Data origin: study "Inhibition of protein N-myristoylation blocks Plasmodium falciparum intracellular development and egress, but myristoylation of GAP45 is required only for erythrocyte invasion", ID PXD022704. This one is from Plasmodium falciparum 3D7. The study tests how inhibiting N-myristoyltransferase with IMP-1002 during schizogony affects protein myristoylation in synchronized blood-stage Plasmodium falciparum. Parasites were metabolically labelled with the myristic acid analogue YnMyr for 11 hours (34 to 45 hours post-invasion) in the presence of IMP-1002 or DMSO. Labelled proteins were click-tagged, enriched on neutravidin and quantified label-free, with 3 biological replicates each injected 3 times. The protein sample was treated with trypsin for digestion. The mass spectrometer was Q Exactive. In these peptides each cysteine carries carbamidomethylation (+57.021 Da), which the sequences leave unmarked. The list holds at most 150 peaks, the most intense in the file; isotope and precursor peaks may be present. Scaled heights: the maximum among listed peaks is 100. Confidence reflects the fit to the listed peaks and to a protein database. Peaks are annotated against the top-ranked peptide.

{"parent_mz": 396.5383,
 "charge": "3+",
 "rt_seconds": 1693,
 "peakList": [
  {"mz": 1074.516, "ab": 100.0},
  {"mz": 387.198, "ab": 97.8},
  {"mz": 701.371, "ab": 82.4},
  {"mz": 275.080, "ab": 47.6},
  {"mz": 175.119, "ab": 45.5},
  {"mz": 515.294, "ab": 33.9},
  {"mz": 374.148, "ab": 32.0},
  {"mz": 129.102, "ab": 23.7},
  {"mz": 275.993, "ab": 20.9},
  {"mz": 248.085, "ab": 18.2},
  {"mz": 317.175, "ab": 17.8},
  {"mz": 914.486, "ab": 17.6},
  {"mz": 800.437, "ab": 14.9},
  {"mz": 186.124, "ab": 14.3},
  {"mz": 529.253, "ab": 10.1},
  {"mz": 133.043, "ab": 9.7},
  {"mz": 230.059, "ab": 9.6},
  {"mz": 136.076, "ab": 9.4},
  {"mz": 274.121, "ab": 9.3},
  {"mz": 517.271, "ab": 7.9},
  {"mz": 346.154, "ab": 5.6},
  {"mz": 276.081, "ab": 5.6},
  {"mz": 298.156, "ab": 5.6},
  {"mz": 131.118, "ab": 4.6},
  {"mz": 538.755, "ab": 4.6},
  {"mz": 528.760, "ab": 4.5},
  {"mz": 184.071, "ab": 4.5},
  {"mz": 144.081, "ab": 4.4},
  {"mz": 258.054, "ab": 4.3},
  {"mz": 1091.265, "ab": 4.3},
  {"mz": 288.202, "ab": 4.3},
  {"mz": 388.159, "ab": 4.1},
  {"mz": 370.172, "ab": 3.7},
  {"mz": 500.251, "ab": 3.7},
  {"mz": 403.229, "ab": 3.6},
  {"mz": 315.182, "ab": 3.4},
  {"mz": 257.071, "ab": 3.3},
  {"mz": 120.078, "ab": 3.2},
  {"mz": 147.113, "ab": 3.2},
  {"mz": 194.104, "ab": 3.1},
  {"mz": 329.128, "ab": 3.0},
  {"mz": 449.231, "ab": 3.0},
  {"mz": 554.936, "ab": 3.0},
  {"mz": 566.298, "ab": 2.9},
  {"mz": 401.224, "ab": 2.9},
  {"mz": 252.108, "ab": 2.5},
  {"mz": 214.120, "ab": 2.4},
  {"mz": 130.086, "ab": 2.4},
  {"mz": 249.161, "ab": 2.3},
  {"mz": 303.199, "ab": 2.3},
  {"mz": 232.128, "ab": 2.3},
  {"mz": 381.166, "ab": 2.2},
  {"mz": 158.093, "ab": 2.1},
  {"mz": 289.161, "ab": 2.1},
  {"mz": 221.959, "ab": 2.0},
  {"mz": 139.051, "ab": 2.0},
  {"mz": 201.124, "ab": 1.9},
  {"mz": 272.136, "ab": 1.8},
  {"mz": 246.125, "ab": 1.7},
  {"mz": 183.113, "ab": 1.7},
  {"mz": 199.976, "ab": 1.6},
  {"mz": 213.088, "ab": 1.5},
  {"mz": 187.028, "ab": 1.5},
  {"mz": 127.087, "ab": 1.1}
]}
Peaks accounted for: 175.12 y1+ +R; 387.20 y3+ +PD; 194.10 y3++; 515.29 y4+ +K; 701.37 y5+ +W; 800.44 y6+ +V; 914.49 y7+ +N; 1074.52 y8+ +C; 274.12 b2+ +IC; 388.16 b3+ +N; 158.09 y1-NH3+; 272.14 y2-H2O+; 370.17 y3-NH3+; 449.23 y7-NH3++; 528.76 y8-H2O++; 529.25 y8-NH3++; 246.13 a2+; 186.12 internal-NV-CO; 213.09 internal-PD; 214.12 internal-NV; 275.08 internal-CN; 315.18 internal-WK; 374.15 internal-CNV; 133.04 imm. C(cam); 276.08 internal-CN 13C
Candidates, best first:
* ICNVWKPDR - firm, 99%
Mods: only the fixed ones; Molecular formula: C52H82N16O14S; Monoisotopic mass: 1186.5917 Da; Precursor error: +1.1 ppm; Bonds covered: 7 of 8; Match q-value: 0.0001; Protein match: Palmitoyltransferase (PF3D7_0609800, C6KSU5); Observed mass: 1186.593 Da